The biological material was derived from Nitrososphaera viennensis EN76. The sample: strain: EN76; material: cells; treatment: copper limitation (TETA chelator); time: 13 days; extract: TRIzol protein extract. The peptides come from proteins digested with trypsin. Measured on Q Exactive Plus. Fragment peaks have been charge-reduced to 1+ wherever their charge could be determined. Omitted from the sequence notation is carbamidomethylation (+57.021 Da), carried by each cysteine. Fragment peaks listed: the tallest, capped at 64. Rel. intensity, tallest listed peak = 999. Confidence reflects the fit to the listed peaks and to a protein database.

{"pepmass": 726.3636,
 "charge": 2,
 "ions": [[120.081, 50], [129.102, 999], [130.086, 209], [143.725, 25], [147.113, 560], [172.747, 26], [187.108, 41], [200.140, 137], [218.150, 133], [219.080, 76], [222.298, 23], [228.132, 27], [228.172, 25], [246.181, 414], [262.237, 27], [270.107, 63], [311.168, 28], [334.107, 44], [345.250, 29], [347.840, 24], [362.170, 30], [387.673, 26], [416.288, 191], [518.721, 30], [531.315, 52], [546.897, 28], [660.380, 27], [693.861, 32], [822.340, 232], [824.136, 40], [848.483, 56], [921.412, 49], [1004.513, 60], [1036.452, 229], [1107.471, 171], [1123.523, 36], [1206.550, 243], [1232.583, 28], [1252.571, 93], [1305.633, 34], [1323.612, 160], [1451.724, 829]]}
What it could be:
1. KAECDAFVDAVVK (0.99)
Chemical formula: C63H102N16O21S; Monoisotopic mass: 1450.7126 Da; Protein match: Putative oxidoreductase, short chain dehydrogenase/reductase family (NVIE_018500, A0A060HKU4); Position in protein: 67-79; Species: Nitrososphaera viennensis
Fragment assignments:
120.081: Imm-F
129.102: y_1-H2O
130.086: y_1-NH3
147.113: y_1
200.140: b_2
228.172: y_2-H2O
246.181: y_2
311.168: b_3-H2O
345.250: y_3
362.170: int FVD
416.288: y_4
518.721: b_9^2
531.315: y_5
822.340: b_7
848.483: y_8
921.412: b_8
1036.452: b_9
1107.471: b_10
1206.550: b_11
1252.571: y_11
1305.633: b_12
1323.612: y_12
1451.724: precursor